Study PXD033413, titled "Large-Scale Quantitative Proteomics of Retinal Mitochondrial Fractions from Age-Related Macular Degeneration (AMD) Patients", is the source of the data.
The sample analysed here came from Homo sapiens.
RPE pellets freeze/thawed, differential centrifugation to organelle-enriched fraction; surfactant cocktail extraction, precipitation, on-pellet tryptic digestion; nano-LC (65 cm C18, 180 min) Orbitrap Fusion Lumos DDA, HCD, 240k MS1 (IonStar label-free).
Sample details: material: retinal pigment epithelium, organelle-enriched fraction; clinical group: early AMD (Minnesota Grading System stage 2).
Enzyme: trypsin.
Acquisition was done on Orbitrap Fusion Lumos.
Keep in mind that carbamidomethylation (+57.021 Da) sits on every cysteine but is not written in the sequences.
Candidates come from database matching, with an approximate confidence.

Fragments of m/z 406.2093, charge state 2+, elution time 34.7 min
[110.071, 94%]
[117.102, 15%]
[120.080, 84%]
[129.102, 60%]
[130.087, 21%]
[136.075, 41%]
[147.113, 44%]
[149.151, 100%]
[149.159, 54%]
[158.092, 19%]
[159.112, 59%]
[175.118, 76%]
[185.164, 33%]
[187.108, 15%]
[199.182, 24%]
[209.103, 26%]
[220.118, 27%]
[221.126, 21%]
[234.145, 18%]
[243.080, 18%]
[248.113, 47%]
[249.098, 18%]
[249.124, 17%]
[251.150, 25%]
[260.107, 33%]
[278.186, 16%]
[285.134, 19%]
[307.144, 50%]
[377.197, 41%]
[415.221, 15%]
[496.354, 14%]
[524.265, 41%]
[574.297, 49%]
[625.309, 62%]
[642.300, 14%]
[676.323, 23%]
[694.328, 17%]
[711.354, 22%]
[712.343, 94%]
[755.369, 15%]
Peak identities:
* 120.080 = immonium F
* 158.092 = y1-NH3
* 159.112 = a2
* 175.118 = y1
* 187.108 = b2
* 377.197 = y3
* 524.265 = y4
* 625.309 = y5
* 694.328 = y6-H2O
* 712.343 = y6
Interpretation: VSTFAMR
How sure: 99%
Mods: none | Molecular formula: C35H58N10O10S | Calculated mass: 810.4058 Da | Share of listed intensity explained: 34% | Backbone bonds with an ion: 5 of 6 | Taxon: Homo sapiens | Neutral mass: 810.404 Da | Residues whose order the peaks leave open: A5-M6